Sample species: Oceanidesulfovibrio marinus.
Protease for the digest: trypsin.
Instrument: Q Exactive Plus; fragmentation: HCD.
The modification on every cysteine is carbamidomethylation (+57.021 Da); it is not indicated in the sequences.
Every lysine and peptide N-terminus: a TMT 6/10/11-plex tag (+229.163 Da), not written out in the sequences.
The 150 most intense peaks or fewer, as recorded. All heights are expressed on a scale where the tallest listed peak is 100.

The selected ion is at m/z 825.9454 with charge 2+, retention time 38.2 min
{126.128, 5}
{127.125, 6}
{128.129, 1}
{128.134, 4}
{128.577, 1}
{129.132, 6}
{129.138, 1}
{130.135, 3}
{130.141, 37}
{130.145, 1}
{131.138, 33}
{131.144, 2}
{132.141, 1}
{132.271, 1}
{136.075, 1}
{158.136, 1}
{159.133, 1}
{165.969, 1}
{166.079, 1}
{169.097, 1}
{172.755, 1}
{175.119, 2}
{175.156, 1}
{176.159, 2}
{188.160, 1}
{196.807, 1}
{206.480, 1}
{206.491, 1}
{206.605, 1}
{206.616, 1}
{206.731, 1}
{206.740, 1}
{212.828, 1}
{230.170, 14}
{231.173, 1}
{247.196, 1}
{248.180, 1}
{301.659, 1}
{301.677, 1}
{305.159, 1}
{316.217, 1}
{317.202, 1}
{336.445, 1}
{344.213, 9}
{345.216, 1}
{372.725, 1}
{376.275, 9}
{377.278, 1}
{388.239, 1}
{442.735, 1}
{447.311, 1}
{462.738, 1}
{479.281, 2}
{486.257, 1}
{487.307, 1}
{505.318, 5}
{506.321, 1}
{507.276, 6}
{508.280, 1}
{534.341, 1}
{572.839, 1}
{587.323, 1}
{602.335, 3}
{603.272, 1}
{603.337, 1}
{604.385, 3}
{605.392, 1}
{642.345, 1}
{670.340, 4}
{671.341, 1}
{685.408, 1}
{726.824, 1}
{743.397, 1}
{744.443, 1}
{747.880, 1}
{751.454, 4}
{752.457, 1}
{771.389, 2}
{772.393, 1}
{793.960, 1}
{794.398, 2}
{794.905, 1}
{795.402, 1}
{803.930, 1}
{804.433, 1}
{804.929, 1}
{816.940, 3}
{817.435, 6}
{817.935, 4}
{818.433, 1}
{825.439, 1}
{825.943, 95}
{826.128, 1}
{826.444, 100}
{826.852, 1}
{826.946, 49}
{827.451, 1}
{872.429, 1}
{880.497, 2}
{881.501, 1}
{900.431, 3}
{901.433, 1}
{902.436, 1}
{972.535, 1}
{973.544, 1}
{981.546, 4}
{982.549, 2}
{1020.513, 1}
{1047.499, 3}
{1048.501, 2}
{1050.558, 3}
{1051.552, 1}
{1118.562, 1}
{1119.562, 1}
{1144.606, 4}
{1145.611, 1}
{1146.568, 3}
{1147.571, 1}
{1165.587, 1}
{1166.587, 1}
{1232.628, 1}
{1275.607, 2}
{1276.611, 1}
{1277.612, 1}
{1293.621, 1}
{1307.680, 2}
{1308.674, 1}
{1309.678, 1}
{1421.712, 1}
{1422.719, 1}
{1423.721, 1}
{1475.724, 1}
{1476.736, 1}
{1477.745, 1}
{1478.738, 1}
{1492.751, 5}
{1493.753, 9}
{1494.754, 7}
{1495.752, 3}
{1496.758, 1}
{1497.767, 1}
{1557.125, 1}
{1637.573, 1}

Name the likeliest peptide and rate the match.
1. NYYTEFVEK: 99%

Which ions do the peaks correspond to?
376.275 -> y1 | 505.318 -> y2 | 604.385 -> y3 | 751.454 -> y4 | 880.497 -> y5 | 981.546 -> y6 | 1144.606 -> y7 | 1307.680 -> y8 | 344.213 -> b1 | 507.276 -> b2 | 670.340 -> b3 | 771.389 -> b4 | 900.431 -> b5 | 1047.499 -> b6 | 1146.568 -> b7 | 1275.607 -> b8 | 487.307 -> y2-18 | 316.217 -> a1 | 479.281 -> a2 | 642.345 -> a3 | 743.397 -> a4 | 872.429 -> a5 | 816.940 -> precursor-18^2 | 817.435 -> precursor-17^2 | 825.943 -> precursor^2 | 136.075 -> Imm-Y | 230.170 -> intact tag | 126.128 -> reporter | 127.125 -> reporter | 128.129 -> reporter | 128.134 -> reporter | 129.132 -> reporter | 129.138 -> reporter | 130.135 -> reporter | 130.141 -> reporter | 130.145 -> reporter | 131.138 -> reporter | 131.144 -> reporter | 132.141 -> reporter isotope | 231.173 -> intact tag isotope | 345.216 -> b1 isotope | 377.278 -> y1 isotope | 506.321 -> y2 isotope | 508.280 -> b2 isotope | 605.392 -> y3 isotope | 671.341 -> b3 isotope | 752.457 -> y4 isotope | 772.393 -> b4 isotope | 817.935 -> precursor-17^2 isotope | 818.433 -> precursor-17^2 2nd isotope | 826.444 -> precursor^2 isotope | 826.946 -> precursor^2 2nd isotope | 827.451 -> precursor^2 3rd isotope | 881.501 -> y5 isotope | 901.433 -> b5 isotope | 902.436 -> b5 2nd isotope | 982.549 -> y6 isotope | 1048.501 -> b6 isotope | 1145.611 -> y7 isotope | 1147.571 -> b7 isotope | 1276.611 -> b8 isotope | 1277.612 -> b8 2nd isotope | 1308.674 -> y8 isotope | 1309.678 -> y8 2nd isotope
Looks chimeric with: SAVDGATASELVFR, 2+, precursor 826.45. Ions: 175.119 -> y1 | 388.239 -> b2 | 534.341 -> y4 | 602.335 -> b4 | 1050.558 -> y10 | 1165.587 -> y11